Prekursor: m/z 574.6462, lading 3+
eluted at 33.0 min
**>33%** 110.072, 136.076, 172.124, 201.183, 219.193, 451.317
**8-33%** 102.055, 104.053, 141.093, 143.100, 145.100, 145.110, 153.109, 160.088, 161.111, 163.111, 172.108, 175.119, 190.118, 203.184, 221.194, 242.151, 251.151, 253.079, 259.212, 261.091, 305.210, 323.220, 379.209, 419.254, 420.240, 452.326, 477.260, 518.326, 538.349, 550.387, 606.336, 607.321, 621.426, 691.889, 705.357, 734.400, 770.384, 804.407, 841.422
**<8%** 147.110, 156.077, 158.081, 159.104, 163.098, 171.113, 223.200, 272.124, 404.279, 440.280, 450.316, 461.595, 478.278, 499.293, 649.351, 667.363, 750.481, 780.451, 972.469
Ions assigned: {"y1": 451.317, "imm(H)": 110.072, "imm(Y)": 136.076, "b7": 841.422, "y2": 550.387, "imm(M)": 104.053, "imm(E)": 102.055, "b2": 251.151, "y3": 621.426, "b6": 770.384, "b3": 379.209, "b5": 607.321, "b8": 972.469, "b4": 478.278}
Match: LHQVEYAMEAVK[+304.2054] [0.99]
Molecular formula: C70[13C]7H124N19[15N]O22S; Precursor mass error: +2.5 ppm; Backbone bonds with an ion: 10 of 11; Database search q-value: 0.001; Organism: Penaeus vannamei; Precursor neutral mass: 1720.917 Da

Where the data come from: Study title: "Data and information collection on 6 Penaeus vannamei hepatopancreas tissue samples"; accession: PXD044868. Organism: Penaeus vannamei. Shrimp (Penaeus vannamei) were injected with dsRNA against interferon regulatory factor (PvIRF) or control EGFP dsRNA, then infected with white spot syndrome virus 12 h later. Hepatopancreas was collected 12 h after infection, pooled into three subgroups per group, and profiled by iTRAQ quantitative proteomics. The digest was prepared with trypsin. The mass spectrometer used for acquisition was Q Exactive HF.